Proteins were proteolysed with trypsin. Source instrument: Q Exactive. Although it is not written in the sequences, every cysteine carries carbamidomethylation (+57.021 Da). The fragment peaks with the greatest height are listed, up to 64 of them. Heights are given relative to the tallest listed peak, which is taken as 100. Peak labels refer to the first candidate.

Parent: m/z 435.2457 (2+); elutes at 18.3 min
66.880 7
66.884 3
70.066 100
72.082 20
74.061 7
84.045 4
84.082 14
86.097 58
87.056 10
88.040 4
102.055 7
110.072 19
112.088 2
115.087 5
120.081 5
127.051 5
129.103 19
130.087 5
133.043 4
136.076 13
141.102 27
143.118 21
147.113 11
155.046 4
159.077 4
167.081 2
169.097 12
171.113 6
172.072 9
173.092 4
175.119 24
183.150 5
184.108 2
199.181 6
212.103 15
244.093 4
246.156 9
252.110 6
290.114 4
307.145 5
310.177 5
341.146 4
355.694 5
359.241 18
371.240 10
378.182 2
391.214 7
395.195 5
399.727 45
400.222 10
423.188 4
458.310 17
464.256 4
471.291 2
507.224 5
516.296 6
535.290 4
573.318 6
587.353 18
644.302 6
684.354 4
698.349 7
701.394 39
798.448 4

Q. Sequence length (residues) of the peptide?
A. Residue count: 8.

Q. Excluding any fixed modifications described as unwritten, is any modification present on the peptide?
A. No reportable modification.

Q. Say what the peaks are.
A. 175.119 (y1); 246.156 (y2); 359.241 (y3); 458.310 (y4); 587.353 (y5); 701.394 (y6); 798.448 (y7); 399.727 (y7(2+)); 169.097 (b2); 391.214 (y7-NH3(2+)); 141.102 (a2); 184.108 (internal-PN-CO); 212.103 (internal-PN); 244.093 (internal-NE); 341.146 (internal-PNE); 70.066 (Imm-P); 72.082 (Imm-V); 84.045 (Imm-E-H2O); 86.097 (Imm-L/I); 87.056 (Imm-N); 102.055 (Imm-E); 112.088 (Imm-R-NH3)

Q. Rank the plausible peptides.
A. APNEVIAR (prob. 99%)

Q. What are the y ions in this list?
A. y1, y2, y3, y4, y5, y6 and y7.

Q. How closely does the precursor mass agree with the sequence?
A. Expected m/z 435.2456; deviation +0.2 ppm.

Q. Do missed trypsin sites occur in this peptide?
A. No missed cleavages.

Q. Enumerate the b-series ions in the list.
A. b2.